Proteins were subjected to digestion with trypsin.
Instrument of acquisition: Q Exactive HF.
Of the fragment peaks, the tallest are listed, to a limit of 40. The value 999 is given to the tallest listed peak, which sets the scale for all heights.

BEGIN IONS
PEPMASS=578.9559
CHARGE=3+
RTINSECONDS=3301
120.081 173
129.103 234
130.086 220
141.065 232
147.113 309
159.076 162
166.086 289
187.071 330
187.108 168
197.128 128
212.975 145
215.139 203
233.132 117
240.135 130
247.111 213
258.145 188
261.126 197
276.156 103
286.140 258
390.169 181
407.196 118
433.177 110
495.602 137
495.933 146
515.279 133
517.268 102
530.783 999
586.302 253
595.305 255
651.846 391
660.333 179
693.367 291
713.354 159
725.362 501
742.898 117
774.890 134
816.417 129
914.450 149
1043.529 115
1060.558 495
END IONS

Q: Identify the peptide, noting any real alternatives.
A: ADVM(ox)LEPFRPGVMEK
Reliability: 0.99

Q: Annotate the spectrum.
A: y1 (147.11), y2 (276.16), y3 (407.20), y6 (660.33), y9 (1060.56), y9++ (530.78), y10++ (595.31), y11++ (651.85), y12++ (725.36), y13++ (774.89), b2 (187.07), b3 (286.14), b4 (433.18), y1-H2O (129.10), y1-NH3 (130.09), y3-NH3 (390.17), y9-NH3 (1043.53), y10-H2O++ (586.30), y12-CH4SO++ (693.37), y13-CH4SO++ (742.90), a2 (159.08), a3 (258.15), internal M(ox)L-CO (233.13), internal VM(ox) (247.11), internal M(ox)L (261.13), immonium F (120.08)

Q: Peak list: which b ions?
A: b2, b3 and b4.

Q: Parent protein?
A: Solute carrier family 45 member 2 (AMACR, F1MCN8), residues 73 to 87 (other genes whose proteins hold it: 1).

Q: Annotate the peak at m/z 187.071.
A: What appears at m/z 187.071 is b2, namely the first 2 residues (AD), charge 1+.

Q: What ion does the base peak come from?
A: The peak at m/z 530.783 comes from y9++, that is, the last 9 residues (PFRPGVMEK), charge 2+.